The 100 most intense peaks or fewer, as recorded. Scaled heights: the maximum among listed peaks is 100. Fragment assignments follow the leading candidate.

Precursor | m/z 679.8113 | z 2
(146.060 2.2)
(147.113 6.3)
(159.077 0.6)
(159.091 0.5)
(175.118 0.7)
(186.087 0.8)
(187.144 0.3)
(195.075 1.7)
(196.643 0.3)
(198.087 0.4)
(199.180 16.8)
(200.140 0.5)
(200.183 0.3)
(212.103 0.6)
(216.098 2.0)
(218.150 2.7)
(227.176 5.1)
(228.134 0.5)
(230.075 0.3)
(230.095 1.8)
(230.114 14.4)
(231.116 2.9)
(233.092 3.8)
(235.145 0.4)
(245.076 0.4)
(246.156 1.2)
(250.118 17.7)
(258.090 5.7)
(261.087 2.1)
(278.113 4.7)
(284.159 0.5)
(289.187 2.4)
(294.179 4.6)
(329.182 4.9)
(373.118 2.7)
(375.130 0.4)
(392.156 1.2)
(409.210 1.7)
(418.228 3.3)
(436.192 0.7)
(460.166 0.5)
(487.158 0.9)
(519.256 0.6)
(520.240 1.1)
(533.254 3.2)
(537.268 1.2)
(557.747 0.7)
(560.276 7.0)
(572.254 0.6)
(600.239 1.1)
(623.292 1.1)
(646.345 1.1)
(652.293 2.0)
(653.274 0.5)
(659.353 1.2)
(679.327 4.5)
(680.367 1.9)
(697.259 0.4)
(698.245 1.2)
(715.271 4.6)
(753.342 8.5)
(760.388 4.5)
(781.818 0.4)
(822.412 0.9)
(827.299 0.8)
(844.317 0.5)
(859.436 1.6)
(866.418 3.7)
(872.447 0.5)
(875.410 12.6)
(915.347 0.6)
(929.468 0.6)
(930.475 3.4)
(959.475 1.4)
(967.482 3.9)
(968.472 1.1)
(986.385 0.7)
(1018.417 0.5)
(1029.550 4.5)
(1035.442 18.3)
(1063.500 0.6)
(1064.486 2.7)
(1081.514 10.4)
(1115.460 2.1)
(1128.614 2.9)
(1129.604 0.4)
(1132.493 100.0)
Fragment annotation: y_1 at 147.113, y_2 at 294.179, y_3 at 409.210, y_4 at 537.268, y_5 at 652.293, y_6 at 753.342, y_7 at 866.418, y_9 at 1081.514, b_2 at 278.113, b_3 at 392.156, y_4-H2O at 519.256, y_4-NH3 at 520.240, y_9-H2O at 1063.500, y_9-NH3 at 1064.486, b_2-NH3 at 261.087, b_3-NH3 at 375.130, a_2 at 250.118, int(NTL) at 329.182, int(TDQD) at 460.166
Hits:
1) NYNTLTDQDFK, probability 90%
Calculated mass: 1357.6150 Da
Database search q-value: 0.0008
Protein: vesicle-fusing ATPase (vps-4, Q9BL83)
Location: 301-311
Taxon: Caenorhabditis elegans
Measured neutral mass: 1357.608 Da
Order taken from the database: N1-Y2

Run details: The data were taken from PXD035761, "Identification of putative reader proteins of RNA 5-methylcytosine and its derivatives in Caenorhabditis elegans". Organism: Caenorhabditis elegans. Experimental condition: material: whole worm lysate, RNA bait pulldown; time: gravid adult; medium: NGM plates with E. coli HB101. The sample was digested using trypsin. The experiment used Q Exactive as its mass spectrometer. Charge deconvolution was applied to those fragments whose charge was readable.